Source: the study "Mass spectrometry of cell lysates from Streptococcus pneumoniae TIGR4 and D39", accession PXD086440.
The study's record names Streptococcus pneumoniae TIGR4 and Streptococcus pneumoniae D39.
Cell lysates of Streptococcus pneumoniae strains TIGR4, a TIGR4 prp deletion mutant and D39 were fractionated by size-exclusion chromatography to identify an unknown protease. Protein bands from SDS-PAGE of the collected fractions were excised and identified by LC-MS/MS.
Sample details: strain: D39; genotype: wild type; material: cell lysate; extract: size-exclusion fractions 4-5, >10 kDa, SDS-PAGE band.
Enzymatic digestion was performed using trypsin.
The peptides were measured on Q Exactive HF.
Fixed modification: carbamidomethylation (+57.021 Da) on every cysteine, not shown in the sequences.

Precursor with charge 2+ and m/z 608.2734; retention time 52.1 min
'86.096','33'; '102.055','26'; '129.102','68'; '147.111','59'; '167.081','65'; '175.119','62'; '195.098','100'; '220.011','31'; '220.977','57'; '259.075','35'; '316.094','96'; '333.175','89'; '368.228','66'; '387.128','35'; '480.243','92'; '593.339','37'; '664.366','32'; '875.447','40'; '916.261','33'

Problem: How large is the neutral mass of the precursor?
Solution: M = (m/z − 1.00728) × 2 = 1214.532 Da.

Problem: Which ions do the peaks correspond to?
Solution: 147.111 (y1 +K), 333.175 (y3 +GE), 480.243 (y4 +F), 593.339 (y5 +L), 664.366 (y6 +A), 129.102 (y1-H2O), 259.075 (b2-H2O), 316.094 (b3-H2O), 387.128 (b4-H2O), 102.055 (a1), 86.096 (imm L/I)

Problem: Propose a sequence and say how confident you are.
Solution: EM(ox)GAM(ox)ALFGEK (99%)